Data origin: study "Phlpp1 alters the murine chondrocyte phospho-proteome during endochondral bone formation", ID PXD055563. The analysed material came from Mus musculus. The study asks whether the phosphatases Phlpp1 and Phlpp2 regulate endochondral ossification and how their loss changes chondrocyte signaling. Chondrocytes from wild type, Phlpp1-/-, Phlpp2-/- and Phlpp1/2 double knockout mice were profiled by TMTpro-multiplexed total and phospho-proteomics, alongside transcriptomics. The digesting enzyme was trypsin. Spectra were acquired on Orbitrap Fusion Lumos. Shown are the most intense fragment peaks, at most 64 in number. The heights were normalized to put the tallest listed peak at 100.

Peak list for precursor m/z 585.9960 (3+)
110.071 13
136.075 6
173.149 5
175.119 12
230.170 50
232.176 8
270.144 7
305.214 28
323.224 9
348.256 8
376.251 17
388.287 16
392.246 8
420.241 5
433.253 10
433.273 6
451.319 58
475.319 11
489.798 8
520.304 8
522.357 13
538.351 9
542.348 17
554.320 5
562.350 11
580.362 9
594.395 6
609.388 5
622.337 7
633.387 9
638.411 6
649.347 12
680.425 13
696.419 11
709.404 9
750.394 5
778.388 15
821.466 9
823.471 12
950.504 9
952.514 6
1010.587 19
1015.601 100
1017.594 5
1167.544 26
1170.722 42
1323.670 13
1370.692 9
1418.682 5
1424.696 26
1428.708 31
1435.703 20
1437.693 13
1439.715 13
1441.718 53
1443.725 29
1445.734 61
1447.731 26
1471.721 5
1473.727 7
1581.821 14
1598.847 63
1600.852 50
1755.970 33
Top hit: (+304.21)-SQEELREEK(+304.21)
Conf.: high, 90%
Elemental formula: C62[13C]14H128N16[15N]4O26
Calculated monoisotopic mass: 1754.9660 Da
Intensity explained: 19%
Backbone bonds with an ion: 8 of 8
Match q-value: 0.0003
Organism: Mus musculus
Measured neutral mass: 1754.966 Da
Peaks accounted for:
* 451.319 = y1
* 580.362 = y2
* 709.404 = y3
* 433.253 = y4 2+
* 489.798 = y5 2+
* 554.320 = y6 2+
* 392.246 = b1
* 520.304 = b2
* 649.347 = b3
* 778.388 = b4
* 562.350 = y2-H2O
* 750.394 = a4
* 1755.970 = p
* 305.214 = intact tag